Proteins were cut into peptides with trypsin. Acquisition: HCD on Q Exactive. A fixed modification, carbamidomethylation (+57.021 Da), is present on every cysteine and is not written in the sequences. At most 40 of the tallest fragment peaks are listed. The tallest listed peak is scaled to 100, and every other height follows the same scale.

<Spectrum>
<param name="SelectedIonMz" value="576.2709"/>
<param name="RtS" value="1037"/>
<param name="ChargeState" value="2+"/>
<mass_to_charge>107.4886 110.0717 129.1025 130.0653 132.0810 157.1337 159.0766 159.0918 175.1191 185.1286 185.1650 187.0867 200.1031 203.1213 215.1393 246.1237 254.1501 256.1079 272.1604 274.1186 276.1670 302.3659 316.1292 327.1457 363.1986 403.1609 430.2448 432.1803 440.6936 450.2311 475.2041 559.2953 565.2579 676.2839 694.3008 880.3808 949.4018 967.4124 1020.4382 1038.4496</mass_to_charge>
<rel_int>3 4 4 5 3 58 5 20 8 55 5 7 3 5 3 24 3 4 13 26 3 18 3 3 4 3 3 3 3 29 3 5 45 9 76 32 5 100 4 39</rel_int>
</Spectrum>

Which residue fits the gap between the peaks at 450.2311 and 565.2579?
The gap is 115.0268, which matches aspartate (D), residue mass 115.0269.

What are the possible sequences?
IASWEDSSTR
Chance of being right: 99%
Also possible: -

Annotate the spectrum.
175.1191 y1 +R; 276.1670 y2 +T; 363.1986 y3 +S; 450.2311 y4 +S; 565.2579 y5 +D; 694.3008 y6 +E; 880.3808 y7 +W; 440.6936 y7^2+; 967.4124 y8 +S; 1038.4496 y9 +A; 185.1286 b2 +IA; 272.1604 b3 +S; 676.2839 y6-H2O; 432.1803 y7-NH3^2+; 949.4018 y8-H2O; 475.2041 y8-H2O^2+; 1020.4382 y9-H2O; 254.1501 b3-H2O; 157.1337 a2; 159.0766 int(AS); 246.1237 int(SW-CO); 256.1079 int(SW-H2O); 274.1186 int(SW); 316.1292 int(WE); 403.1609 int(SWE); 159.0918 imm(W)

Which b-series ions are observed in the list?
b2 and b3.

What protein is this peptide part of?
SPOR domain-containing protein (I8Y58_000456, A0AAN5KP18), residues 312 to 321; it is shared, with other genes numbering 4.

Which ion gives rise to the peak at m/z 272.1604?
The peak at m/z 272.1604 is b3: the first 3 residues (IAS), charge 1+.